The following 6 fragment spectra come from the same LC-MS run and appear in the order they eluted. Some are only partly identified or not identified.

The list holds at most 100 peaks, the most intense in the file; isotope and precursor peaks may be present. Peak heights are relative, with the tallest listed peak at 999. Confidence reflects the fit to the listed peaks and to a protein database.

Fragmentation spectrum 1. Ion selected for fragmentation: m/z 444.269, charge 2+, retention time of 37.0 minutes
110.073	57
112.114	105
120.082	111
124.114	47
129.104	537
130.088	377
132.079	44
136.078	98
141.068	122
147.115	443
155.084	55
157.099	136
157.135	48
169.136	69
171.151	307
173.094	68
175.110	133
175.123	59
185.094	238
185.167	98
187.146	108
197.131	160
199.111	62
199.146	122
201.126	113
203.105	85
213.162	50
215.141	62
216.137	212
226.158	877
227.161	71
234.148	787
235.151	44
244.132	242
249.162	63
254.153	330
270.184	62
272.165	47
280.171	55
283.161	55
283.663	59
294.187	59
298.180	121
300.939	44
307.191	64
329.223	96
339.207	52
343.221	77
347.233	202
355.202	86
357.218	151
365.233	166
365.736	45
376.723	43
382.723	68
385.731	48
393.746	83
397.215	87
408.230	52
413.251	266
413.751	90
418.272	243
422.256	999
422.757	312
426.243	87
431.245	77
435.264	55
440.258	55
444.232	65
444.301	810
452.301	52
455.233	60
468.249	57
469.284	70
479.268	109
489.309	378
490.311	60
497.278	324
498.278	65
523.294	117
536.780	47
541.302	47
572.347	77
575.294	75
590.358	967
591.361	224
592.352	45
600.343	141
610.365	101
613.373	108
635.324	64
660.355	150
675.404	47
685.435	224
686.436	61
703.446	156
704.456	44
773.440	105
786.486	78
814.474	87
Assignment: TT(-h2o)LTAAISK
ID confidence: likely
Lower-ranked matches: T(-h2o)TLTAAISK, long shot
Positional isomers that this scan does not fully resolve.
Fragment assignments (first sequence):
| m/z | ion |
|---|---|
| 147.115 | y1 +K |
| 234.148 | y2 +S |
| 347.233 | y3 +I |
| 418.272 | y4 +A |
| 489.309 | y5 +A |
| 590.358 | y6 +T |
| 703.446 | y7 +L |
| 786.486 | y8 +T(-h2o) |
| 393.746 | y8++ |
| 185.094 | b2 +TT(-h2o) |
| 298.180 | b3 +L |
| 541.302 | b6 +TAA |
| 129.104 | y1-H2O |
| 130.088 | y1-NH3 |
| 216.137 | y2-H2O |
| 329.223 | y3-H2O |
| 201.126 | y4-NH3++ |
| 572.347 | y6-H2O |
| 685.435 | y7-H2O |
| 343.221 | y7-H2O++ |
| 280.171 | b3-H2O |
| 523.294 | b6-H2O |
| 157.099 | a2 |
| 270.184 | a3 |
| 435.264 | precursor-H2O++ |
| 244.132 | internal TAA |
| 254.153 | internal AIS-H2O |
| 272.165 | internal AIS |
| 357.218 | internal LTAA |
| 235.151 | y2 isotope |
| 490.311 | y5 isotope |
| 591.361 | y6 isotope |
| 686.436 | y7-H2O isotope |

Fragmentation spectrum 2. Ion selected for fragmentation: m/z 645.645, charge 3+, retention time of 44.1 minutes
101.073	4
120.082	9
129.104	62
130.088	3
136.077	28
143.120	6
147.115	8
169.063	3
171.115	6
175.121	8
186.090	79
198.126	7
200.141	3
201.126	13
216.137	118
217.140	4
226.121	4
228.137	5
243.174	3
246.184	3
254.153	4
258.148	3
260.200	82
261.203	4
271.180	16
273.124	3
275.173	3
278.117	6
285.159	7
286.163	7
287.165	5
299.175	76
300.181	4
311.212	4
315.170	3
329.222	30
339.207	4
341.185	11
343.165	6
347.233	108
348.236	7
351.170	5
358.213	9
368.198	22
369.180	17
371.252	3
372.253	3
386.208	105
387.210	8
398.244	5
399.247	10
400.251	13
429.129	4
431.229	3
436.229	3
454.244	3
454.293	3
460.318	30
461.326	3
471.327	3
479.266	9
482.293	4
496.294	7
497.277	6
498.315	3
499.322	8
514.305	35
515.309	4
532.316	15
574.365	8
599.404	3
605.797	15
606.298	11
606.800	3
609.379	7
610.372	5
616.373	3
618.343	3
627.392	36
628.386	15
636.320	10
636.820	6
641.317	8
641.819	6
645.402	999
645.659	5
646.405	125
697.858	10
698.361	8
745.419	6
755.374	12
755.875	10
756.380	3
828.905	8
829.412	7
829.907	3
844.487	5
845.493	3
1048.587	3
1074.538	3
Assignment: GGYFDLAPHDMGENVRR at M+1
ID confidence: very likely
Lower-ranked matches: none
Modified residues: none | Monoisotopic mass: 1932.8901 Da
Fragment assignments:
| m/z | ion |
|---|---|
| 175.121 | y1 +R |
| 431.229 | y7++ |
| 605.797 | y10++ +PHD |
| 641.317 | y11++ +A |
| 697.858 | y12++ +L |
| 755.374 | y13++ +D |
| 828.905 | y14++ +F |
| 278.117 | b3 +GGY |
| 120.082 | F immonium |
| 136.077 | Y immonium |
| 606.298 | y10++ isotope |
| 606.800 | y10++ 2nd isotope |
| 641.819 | y11++ isotope |
| 698.361 | y12++ isotope |
| 755.875 | y13++ isotope |
| 756.380 | y13++ 2nd isotope |
| 829.412 | y14++ isotope |
| 829.907 | y14++ 2nd isotope |

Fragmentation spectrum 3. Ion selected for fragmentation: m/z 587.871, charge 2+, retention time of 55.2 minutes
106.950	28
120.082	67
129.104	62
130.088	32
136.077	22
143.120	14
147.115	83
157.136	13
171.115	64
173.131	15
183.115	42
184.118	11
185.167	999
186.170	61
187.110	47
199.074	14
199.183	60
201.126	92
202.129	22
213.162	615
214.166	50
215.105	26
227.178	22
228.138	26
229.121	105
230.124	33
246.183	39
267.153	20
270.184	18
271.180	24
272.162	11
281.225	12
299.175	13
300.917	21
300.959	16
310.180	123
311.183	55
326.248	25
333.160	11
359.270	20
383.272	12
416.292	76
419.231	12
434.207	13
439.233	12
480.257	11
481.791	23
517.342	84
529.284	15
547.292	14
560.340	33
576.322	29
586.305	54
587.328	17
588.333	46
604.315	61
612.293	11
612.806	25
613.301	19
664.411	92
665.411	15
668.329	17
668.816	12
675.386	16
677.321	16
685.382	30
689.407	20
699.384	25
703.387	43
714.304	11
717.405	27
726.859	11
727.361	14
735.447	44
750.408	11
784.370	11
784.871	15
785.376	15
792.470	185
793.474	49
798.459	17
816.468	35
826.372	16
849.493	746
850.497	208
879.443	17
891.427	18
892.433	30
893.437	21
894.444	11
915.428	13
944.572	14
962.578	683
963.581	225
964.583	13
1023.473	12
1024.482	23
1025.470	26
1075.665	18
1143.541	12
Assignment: VIIGGAFTGLVK
ID confidence: near certain
Lower-ranked matches: none
Modified residues: none | Monoisotopic mass: 1173.7121 Da
Fragment assignments:
| m/z | ion |
|---|---|
| 147.115 | y1 +K |
| 246.183 | y2 +V |
| 359.270 | y3 +L |
| 416.292 | y4 +G |
| 517.342 | y5 +T |
| 664.411 | y6 +F |
| 735.447 | y7 +A |
| 792.470 | y8 +G |
| 849.493 | y9 +G |
| 962.578 | y10 +I |
| 481.791 | y10++ |
| 1075.665 | y11 +I |
| 213.162 | b2 +VI |
| 326.248 | b3 +I |
| 383.272 | b4 +G |
| 816.468 | b9 |
| 129.104 | y1-H2O |
| 130.088 | y1-NH3 |
| 944.572 | y10-H2O |
| 798.459 | b9-H2O |
| 185.167 | a2 |
| 143.120 | internal IG-CO |
| 171.115 | internal IG |
| 199.183 | internal II-CO |
| 227.178 | internal II |
| 228.138 | internal IGG |
| 270.184 | internal GLV |
| 272.162 | internal TGL |
| 299.175 | internal IGGA |
| 333.160 | internal GGAF |
| 419.231 | internal FTGL |
| 120.082 | F immonium |
| 186.170 | a2 isotope |
| 214.166 | b2 isotope |
| 665.411 | y6 isotope |
| 793.474 | y8 isotope |
| 850.497 | y9 isotope |
| 963.581 | y10 isotope |
| 964.583 | y10 2nd isotope |

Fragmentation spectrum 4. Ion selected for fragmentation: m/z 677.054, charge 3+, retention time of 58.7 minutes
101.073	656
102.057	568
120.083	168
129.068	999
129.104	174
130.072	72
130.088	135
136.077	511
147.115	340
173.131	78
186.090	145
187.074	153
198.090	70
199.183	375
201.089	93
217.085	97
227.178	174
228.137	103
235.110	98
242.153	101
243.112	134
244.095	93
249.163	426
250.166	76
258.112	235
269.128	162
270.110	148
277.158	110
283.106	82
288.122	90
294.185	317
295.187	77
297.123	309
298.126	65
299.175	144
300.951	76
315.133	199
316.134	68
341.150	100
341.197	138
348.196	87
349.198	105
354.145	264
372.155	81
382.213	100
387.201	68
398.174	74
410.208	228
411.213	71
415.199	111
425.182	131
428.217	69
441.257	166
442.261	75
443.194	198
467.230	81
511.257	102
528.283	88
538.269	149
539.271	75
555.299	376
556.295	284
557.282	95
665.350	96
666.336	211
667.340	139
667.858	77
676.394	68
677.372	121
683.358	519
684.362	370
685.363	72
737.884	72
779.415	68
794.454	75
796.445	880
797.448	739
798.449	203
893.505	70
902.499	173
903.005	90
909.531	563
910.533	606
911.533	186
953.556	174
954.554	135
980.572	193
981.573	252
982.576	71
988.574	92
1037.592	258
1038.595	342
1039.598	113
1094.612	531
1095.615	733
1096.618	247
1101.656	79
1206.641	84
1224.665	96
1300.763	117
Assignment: YLDTAVLANLGTVEIIHGK at M+2
ID confidence: very likely
Lower-ranked matches: none
Modified residues: none | Monoisotopic mass: 2026.1099 Da
Fragment assignments:
| m/z | ion |
|---|---|
| 147.115 | y1 +K |
| 341.197 | y3 +HG |
| 953.556 | y9 |
| 277.158 | b2 +YL |
| 129.104 | y1-H2O |
| 130.088 | y1-NH3 |
| 249.163 | a2 |
| 102.057 | E immonium |
| 136.077 | Y immonium |
| 250.166 | a2 isotope |
| 954.554 | y9 isotope |

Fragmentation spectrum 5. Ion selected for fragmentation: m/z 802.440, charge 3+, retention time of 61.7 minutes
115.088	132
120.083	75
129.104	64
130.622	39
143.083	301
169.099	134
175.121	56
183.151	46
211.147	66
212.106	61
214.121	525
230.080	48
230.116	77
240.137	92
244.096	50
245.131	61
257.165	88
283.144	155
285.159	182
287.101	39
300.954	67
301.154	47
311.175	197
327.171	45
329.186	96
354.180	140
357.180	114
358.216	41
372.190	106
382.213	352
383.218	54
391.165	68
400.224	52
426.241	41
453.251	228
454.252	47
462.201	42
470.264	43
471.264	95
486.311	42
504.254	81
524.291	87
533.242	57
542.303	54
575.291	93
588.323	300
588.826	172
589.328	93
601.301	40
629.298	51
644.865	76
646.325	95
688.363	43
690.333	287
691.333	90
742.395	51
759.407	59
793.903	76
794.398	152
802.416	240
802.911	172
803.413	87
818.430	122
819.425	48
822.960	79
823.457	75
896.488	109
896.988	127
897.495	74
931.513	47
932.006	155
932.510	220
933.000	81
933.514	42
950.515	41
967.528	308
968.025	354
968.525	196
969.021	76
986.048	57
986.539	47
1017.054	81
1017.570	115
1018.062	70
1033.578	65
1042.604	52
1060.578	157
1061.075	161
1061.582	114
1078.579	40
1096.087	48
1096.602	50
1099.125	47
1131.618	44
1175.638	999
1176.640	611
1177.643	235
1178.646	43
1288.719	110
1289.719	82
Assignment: AAAASVAAFNELIPFIKPGMTER at M+1
ID confidence: near certain
Lower-ranked matches: none
Modified residues: none | Monoisotopic mass: 2403.2621 Da
Fragment assignments:
| m/z | ion |
|---|---|
| 175.121 | y1 +R |
| 690.333 | y6 |
| 818.430 | y7 +K |
| 931.513 | y8 +I |
| 1078.579 | y9 +F |
| 1175.638 | y10 +P |
| 588.323 | y10++ |
| 1288.719 | y11 +I |
| 644.865 | y11++ |
| 822.960 | y14++ +NEL |
| 896.488 | y15++ +F |
| 932.006 | y16++ +A |
| 967.528 | y17++ +A |
| 1017.054 | y18++ +V |
| 1060.578 | y19++ +S |
| 1096.087 | y20++ +A |
| 1131.618 | y21++ +A |
| 143.083 | b2 +AA |
| 214.121 | b3 +A |
| 285.159 | b4 +A |
| 372.190 | b5 +S |
| 471.264 | b6 +V |
| 542.303 | b7 +A |
| 354.180 | b5-H2O |
| 453.251 | b6-H2O |
| 524.291 | b7-H2O |
| 742.395 | b9-H2O |
| 115.088 | a2 |
| 257.165 | a4 |
| 183.151 | internal IP-CO |
| 211.147 | internal IP |
| 212.106 | internal AAS-H2O |
| 230.116 | internal AAS |
| 244.096 | internal NE |
| 245.131 | internal PF |
| 301.154 | internal AAAS |
| 329.186 | internal AASV |
| 357.180 | internal NEL |
| 358.216 | internal IPF |
| 391.165 | internal FNE |
| 462.201 | internal AFNE |
| 470.264 | internal NELI |
| 486.311 | internal PFIK |
| 504.254 | internal FNEL |
| 120.083 | F immonium |
| 454.252 | b6-H2O isotope |
| 588.826 | y10++ isotope |
| 589.328 | y10++ 2nd isotope |
| 691.333 | y6 isotope |
| 823.457 | y14++ isotope |
| 896.988 | y15++ isotope |
| 897.495 | y15++ 2nd isotope |
| 932.510 | y16++ isotope |
| 968.025 | y17++ isotope |
| 968.525 | y17++ 2nd isotope |
| 969.021 | y17++ 3rd isotope |
| 1061.075 | y19++ isotope |
| 1061.582 | y19++ 2nd isotope |
| 1176.640 | y10 isotope |
| 1177.643 | y10 2nd isotope |
| 1178.646 | y10 3rd isotope |
| 1289.719 | y11 isotope |

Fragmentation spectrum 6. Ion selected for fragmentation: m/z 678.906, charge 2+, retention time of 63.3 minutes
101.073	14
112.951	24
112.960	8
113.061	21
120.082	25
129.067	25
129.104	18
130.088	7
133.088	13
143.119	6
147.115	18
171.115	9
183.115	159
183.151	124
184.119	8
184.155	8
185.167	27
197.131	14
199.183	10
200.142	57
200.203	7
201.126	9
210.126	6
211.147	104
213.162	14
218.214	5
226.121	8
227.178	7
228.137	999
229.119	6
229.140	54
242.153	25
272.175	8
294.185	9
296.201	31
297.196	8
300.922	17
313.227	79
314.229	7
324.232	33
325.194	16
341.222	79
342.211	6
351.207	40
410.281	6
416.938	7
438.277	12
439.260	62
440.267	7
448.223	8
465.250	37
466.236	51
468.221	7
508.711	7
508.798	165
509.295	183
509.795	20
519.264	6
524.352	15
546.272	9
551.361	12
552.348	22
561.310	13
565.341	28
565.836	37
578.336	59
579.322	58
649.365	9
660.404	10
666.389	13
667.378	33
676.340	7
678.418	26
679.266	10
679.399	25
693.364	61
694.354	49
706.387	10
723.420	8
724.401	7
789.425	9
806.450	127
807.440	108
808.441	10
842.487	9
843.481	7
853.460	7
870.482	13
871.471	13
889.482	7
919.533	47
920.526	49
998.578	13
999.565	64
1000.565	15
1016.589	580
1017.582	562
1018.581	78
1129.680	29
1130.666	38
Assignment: GAVLPILDLNGFK
ID confidence: near certain
Lower-ranked matches: none
Modified residues: none | Monoisotopic mass: 1355.7813 Da
Fragment assignments:
| m/z | ion |
|---|---|
| 147.115 | y1 +K |
| 294.185 | y2 +F |
| 351.207 | y3 +G |
| 465.250 | y4 +N |
| 578.336 | y5 +L |
| 693.364 | y6 +D |
| 806.450 | y7 +L |
| 919.533 | y8 +I |
| 1016.589 | y9 +P |
| 508.798 | y9++ |
| 1129.680 | y10 +L |
| 565.341 | y10++ |
| 129.067 | b2 +GA |
| 228.137 | b3 +V |
| 341.222 | b4 +L |
| 438.277 | b5 +P |
| 551.361 | b6 +I |
| 129.104 | y1-H2O |
| 130.088 | y1-NH3 |
| 448.223 | y4-NH3 |
| 561.310 | y5-NH3 |
| 676.340 | y6-NH3 |
| 789.425 | y7-NH3 |
| 998.578 | y9-H2O |
| 999.565 | y9-NH3 |
| 210.126 | b3-H2O |
| 101.073 | a2 |
| 200.142 | a3 |
| 313.227 | a4 |
| 410.281 | a5 |
| 143.119 | internal AV-CO |
| 171.115 | internal AV |
| 183.151 | internal LP-CO |
| 185.167 | internal VL-CO |
| 199.183 | internal IL-CO |
| 211.147 | internal LP |
| 213.162 | internal VL |
| 227.178 | internal IL |
| 324.232 | internal LPI |
| 439.260 | internal PILD |
| 552.348 | internal PILDL |
| 666.389 | internal PILDLN |
| 120.082 | F immonium |
| 184.155 | internal LP-CO isotope |
| 229.140 | b3 isotope |
| 314.229 | a4 isotope |
| 440.267 | internal PILD isotope |
| 1000.565 | y9-NH3 isotope |

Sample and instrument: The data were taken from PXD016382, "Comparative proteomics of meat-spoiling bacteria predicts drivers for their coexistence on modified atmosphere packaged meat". Digestion of the proteins employed trypsin. Measured on Q Exactive HF-X (HCD).